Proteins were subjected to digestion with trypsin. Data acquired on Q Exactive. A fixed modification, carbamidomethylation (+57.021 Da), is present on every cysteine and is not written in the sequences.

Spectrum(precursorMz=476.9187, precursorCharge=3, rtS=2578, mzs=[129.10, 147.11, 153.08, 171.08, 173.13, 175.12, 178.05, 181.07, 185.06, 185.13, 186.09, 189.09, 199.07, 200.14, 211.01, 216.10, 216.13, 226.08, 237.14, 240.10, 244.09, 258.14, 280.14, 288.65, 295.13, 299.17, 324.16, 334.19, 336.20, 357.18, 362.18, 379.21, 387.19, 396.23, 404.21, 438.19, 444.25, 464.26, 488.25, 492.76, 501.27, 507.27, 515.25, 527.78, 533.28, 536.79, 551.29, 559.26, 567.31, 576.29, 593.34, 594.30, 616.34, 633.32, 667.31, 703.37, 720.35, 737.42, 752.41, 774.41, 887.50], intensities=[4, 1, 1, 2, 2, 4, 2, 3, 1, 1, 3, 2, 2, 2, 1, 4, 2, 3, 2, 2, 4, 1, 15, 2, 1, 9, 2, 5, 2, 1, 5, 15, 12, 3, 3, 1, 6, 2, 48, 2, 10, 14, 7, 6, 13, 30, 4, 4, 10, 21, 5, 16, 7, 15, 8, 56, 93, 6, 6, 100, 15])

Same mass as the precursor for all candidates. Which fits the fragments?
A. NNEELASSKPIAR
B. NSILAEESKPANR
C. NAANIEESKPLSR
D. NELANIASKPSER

Answer: D
Ion matches (b and y): 1 for A, 1 for B, 2 for C and 12 for D.

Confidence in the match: 99%
Fragment matches: y1 = 175.12 | int LA = 185.13 | int AN = 186.09 | a2 = 216.10 | int SK = 216.13 | b2-H2O = 226.08 | b2 = 244.09 | int LAN = 299.17 | b3 = 357.18 | y8^2+ = 444.25 | y4 = 488.25 | y9-NH3^2+ = 492.76 | y9^2+ = 501.27 | y10-H2O^2+ = 527.78 | y10^2+ = 536.79 | y11^2+ = 593.34 | y5 = 616.34 | y6 = 703.37 | y7 = 774.41 | y8 = 887.50